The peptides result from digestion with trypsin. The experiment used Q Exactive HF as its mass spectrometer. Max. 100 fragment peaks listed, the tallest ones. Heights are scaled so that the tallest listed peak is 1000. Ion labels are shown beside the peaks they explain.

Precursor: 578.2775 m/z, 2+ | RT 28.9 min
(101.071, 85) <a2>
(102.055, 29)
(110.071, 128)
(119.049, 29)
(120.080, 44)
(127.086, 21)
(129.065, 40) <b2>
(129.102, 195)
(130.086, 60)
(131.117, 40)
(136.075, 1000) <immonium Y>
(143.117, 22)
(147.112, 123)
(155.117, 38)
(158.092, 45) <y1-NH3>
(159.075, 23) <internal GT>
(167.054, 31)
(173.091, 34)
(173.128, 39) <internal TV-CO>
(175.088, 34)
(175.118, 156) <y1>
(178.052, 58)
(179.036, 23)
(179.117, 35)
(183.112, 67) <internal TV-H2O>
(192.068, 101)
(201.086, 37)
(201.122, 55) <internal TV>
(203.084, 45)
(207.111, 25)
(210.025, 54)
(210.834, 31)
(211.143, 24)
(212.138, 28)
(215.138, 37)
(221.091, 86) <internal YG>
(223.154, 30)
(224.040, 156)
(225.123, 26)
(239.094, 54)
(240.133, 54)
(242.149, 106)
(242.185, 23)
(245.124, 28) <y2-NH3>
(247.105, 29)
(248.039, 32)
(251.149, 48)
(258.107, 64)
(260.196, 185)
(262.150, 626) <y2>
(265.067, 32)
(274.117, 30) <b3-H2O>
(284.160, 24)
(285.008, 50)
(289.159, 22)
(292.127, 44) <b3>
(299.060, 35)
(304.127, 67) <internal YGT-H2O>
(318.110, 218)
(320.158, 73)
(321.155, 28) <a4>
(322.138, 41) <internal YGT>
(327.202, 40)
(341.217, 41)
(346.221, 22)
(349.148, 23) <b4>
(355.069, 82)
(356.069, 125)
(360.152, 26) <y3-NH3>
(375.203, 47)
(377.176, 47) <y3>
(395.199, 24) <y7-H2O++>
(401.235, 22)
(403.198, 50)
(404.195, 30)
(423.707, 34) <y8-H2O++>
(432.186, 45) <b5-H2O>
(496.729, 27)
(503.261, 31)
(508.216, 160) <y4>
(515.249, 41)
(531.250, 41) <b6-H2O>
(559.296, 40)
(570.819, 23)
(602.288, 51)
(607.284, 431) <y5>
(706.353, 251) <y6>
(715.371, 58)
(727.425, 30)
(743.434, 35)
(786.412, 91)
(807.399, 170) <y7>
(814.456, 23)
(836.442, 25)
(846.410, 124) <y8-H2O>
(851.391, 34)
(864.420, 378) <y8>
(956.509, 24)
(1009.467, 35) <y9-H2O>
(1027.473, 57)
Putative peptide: GAYGTVVMDSR
Posterior probability: 99%
Elemental formula: C48H78N14O17S | Theoretical neutral mass: 1154.5390 Da | Precursor mass error: +1.2 ppm | Explained intensity: 54% | Cleavages seen: 9 of 10 | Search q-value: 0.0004